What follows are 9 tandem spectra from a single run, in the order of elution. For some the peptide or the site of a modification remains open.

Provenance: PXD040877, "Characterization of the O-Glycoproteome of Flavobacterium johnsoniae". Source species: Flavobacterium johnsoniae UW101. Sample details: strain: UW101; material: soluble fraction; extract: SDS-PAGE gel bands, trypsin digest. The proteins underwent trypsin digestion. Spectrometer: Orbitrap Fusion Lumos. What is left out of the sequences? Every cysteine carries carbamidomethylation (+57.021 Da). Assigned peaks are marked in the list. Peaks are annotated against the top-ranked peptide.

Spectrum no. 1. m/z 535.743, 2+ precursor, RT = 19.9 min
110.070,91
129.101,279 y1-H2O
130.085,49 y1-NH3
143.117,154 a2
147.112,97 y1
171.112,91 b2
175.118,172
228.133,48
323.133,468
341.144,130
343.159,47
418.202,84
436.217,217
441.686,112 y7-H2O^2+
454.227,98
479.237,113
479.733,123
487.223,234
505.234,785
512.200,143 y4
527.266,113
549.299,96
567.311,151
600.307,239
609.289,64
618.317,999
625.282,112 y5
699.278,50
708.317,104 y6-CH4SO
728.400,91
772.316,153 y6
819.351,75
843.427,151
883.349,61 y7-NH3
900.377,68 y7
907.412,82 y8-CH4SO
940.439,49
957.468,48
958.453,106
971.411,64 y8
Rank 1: VAQM[Oxidation]LSM[Dioxidation]DK
Reliability: 85%
Lower-ranked matches: something else, probability 15%
Elemental formula: C42H75N11O17S2

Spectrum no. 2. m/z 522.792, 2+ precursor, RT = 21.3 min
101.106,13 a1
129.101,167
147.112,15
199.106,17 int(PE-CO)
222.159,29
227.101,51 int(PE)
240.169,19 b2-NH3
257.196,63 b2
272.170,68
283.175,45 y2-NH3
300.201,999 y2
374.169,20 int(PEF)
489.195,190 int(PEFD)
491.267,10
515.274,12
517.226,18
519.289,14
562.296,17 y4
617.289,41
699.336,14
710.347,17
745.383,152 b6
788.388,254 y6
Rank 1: KKPEFDPR[Dimethyl]
Reliability: 40%
Lower-ranked matches: something else, probability 60%

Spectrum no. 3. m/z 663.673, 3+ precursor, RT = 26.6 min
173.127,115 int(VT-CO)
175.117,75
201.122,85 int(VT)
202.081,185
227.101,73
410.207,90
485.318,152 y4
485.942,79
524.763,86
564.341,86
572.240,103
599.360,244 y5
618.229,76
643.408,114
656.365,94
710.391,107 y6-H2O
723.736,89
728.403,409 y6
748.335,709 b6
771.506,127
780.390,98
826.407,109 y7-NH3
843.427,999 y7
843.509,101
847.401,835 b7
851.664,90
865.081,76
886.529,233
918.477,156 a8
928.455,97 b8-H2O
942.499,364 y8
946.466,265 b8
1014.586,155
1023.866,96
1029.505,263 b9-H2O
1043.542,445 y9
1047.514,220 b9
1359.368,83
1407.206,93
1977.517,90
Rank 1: TNNRFDVVTVDENGR[Dimethyl]PK
Reliability: 80%
Lower-ranked matches: something else, probability 20%

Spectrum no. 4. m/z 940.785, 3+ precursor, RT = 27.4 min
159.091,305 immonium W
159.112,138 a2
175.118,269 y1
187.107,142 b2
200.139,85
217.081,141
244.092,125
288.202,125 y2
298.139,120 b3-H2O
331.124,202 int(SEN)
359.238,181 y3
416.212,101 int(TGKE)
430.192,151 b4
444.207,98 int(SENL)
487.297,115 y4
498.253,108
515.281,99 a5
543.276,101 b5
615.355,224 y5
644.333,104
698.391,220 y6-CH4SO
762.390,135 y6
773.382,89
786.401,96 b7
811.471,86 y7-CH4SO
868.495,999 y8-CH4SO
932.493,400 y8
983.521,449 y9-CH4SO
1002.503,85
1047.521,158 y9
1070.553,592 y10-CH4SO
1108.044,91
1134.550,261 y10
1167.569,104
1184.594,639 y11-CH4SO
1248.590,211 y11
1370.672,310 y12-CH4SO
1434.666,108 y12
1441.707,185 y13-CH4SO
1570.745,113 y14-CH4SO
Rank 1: VSENLKDNTGKEAWNSN[Deamidated]GLM[Oxidation]QQAIR
Reliability: 99%
Elemental formula: C117H190N36O43S

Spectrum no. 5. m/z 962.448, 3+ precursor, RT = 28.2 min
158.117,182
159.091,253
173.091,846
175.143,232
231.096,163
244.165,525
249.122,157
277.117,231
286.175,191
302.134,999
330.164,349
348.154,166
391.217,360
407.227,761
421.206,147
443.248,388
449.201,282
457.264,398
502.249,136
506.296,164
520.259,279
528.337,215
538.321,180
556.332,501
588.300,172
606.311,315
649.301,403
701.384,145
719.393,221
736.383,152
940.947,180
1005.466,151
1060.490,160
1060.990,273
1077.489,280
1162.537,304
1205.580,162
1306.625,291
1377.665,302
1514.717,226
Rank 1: no reliable match

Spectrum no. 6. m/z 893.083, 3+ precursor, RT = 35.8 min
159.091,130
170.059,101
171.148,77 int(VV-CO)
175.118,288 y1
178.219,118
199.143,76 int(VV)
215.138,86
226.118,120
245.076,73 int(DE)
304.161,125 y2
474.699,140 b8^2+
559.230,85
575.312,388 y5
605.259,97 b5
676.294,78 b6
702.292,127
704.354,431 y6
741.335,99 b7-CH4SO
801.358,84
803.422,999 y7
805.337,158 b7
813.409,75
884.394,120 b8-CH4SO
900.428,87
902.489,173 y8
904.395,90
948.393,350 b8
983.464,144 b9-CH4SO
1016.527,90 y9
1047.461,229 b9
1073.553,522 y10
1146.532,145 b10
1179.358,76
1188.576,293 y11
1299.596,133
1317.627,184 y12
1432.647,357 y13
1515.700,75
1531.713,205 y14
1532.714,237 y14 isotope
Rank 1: VM[Oxidation]KDDAEE[Methyl]VVVDEDGNVVESAIER
Reliability: 85%
Lower-ranked matches: something else, probability 15%
Elemental formula: C110H181N29O46S

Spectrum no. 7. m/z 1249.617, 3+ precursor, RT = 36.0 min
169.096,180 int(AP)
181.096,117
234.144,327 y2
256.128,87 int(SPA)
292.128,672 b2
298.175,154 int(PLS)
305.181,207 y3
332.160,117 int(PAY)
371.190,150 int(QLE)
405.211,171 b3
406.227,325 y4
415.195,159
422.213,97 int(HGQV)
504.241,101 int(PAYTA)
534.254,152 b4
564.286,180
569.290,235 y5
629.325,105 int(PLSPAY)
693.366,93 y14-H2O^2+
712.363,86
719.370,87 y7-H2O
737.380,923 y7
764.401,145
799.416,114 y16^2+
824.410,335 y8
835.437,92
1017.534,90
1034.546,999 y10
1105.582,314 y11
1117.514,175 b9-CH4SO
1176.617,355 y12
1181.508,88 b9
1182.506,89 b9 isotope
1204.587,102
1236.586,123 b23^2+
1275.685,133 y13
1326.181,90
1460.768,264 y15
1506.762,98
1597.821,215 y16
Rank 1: YQLEQM[Oxidation]EKN[Deamidated]GGGSIVNIASIHGQVAAPLSPAYTASK
Reliability: 80%
Lower-ranked matches: something else, probability 20%

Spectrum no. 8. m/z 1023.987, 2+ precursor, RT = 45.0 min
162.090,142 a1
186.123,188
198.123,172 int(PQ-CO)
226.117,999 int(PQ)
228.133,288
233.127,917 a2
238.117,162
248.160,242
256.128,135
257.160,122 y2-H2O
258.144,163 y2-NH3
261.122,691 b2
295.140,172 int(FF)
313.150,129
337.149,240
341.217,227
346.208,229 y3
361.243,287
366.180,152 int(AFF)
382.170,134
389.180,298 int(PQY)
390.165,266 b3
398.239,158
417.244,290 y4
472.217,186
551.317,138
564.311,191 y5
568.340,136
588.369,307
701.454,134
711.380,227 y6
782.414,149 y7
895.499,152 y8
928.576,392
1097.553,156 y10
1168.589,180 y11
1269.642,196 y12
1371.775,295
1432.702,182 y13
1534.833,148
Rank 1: [Delta:H(2)C(2)]-YAEPQYTASDLAFFAAQK
Reliability: 85%
Lower-ranked matches: something else, probability 15%

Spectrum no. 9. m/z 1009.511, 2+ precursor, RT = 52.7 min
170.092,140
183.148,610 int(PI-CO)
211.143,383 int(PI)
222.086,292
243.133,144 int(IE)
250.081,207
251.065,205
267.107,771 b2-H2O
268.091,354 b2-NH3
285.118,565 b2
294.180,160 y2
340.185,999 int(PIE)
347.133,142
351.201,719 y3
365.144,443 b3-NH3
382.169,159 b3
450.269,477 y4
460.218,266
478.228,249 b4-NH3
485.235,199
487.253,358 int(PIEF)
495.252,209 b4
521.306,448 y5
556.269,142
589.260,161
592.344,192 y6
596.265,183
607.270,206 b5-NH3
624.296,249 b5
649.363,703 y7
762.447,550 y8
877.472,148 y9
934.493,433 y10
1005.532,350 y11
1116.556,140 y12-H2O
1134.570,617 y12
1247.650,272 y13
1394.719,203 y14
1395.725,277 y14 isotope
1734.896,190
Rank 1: [Acetyl]-QNPIEFIEAGDIGAAVGFK
Reliability: 85%
Lower-ranked matches: something else, probability 15%
Elemental formula: C92H140N22O29